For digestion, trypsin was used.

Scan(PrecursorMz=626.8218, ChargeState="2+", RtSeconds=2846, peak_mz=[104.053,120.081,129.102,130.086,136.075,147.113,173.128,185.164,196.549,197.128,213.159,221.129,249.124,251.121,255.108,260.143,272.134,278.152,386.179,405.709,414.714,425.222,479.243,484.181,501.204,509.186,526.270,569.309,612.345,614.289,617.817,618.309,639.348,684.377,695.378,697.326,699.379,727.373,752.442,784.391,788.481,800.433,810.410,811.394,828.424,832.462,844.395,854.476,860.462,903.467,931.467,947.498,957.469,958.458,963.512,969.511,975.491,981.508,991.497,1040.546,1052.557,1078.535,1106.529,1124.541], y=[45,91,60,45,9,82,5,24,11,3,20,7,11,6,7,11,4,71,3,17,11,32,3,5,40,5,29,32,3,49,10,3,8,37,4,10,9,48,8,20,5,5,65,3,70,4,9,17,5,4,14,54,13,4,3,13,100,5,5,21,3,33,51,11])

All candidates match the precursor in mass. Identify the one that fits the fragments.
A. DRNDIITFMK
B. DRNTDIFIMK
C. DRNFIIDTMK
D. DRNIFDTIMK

Option A, DRNDIITFMK.

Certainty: 99%
Fragment annotation: 104.053 immonium M, 120.081 immonium F, 129.102 y1-H2O, 130.086 y1-NH3, 147.113 y1, 221.129 internal TF-CO, 249.124 internal TF, 255.108 b2-NH3, 260.143 y2-H2O, 272.134 b2, 278.152 y2, 386.179 b3, 405.709 b7-H2O++, 414.714 b7++, 425.222 y3, 479.243 b8-H2O++, 484.181 b4-NH3, 501.204 b4, 526.270 y4, 569.309 y9++, 614.289 b5, 617.817 p-H2O++, 618.309 p-NH3++, 639.348 y5, 699.379 a6, 727.373 b6, 752.442 y6, 810.410 b7-H2O, 811.394 b7-NH3, 828.424 b7, 947.498 a8, 958.458 b8-NH3, 975.491 b8, 981.508 y8, 1078.535 a9, 1106.529 b9